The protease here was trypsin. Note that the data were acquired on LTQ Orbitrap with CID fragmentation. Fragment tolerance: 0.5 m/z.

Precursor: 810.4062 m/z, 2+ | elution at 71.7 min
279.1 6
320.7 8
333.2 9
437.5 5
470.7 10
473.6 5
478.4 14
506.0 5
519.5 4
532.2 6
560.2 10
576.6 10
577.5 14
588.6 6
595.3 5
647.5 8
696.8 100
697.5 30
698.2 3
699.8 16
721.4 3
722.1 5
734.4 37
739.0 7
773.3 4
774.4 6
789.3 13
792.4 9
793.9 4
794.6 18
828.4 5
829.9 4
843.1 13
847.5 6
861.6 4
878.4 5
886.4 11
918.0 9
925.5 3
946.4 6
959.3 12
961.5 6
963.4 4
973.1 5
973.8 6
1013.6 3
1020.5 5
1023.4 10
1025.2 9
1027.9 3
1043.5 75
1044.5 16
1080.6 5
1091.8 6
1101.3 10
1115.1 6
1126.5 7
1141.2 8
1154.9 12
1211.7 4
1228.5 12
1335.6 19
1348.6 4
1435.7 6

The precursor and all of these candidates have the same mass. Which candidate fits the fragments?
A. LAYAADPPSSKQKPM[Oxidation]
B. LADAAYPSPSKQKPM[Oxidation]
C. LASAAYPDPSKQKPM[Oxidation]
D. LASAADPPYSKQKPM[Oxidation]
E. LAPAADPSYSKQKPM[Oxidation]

(C)

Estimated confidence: 90%
Assigned peaks: y5 (647.5), y6 (734.4), y8 (946.4), y8(2+) (473.6), y9 (1043.5), y12 (1348.6), y13 (1435.7), b6 (577.5), b8 (789.3), b9 (886.4), b11 (1101.3), b12-H2O (1211.7), y9 13C (1044.5)